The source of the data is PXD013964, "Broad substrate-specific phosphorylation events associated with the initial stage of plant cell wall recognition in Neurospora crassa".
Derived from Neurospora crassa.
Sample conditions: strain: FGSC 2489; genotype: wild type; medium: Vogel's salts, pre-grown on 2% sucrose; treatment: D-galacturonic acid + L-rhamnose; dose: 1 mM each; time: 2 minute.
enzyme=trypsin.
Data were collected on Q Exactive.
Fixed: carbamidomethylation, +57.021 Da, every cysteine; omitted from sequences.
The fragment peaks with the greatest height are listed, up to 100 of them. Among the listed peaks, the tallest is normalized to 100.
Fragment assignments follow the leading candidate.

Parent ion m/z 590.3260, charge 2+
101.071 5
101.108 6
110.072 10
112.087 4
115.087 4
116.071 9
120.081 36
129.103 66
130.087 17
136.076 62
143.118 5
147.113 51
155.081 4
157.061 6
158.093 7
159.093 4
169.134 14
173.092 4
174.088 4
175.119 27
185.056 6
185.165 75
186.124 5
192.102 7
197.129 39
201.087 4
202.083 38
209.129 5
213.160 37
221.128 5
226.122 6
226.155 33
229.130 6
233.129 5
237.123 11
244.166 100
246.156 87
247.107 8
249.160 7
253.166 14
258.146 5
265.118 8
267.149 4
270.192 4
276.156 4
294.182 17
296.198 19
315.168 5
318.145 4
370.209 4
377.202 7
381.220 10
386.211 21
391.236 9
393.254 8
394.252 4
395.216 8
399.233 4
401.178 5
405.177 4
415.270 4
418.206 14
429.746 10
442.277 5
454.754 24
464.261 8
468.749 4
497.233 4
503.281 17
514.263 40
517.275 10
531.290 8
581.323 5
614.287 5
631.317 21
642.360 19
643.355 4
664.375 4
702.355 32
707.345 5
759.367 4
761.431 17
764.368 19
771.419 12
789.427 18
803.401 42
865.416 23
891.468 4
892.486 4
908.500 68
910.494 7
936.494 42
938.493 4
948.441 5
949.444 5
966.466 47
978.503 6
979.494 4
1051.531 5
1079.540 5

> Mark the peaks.
- Imm-K, 101.108
- Imm-R-NH3, 112.087
- Imm-F, 120.081
- y1-H2O, 129.103
- y1-NH3, 130.087
- y1, 147.113
- y2-H2O, 226.155
- y2, 244.166
- b2-NH3, 253.166
- b2, 270.192
- b3-H2O, 381.220
- b6-H2O^2+, 386.211
- y3, 391.236
- b6^2+, 395.216
- b3, 399.233
- RED internal, 401.178
- b7^2+, 468.749
- b4-NH3, 497.233
- b4, 514.263
- b8^2+, 517.275
- precursor-H2O^2+, 581.323
- b5, 642.360
- a6, 761.431
- b6-H2O, 771.419
- b6, 789.427
- a7, 908.500
- b7, 936.494

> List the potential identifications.
LREDKFFPK
Reliability: high, 90%

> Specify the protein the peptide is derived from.
rRNA 2'-O-methyltransferase fibrillarin (nop-1, Q9HE26), residues 288 to 296.

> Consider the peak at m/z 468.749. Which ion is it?
m/z 468.749 is labelled b7^2+, which refers to the first 7 residues (LREDKFF), charge 2+.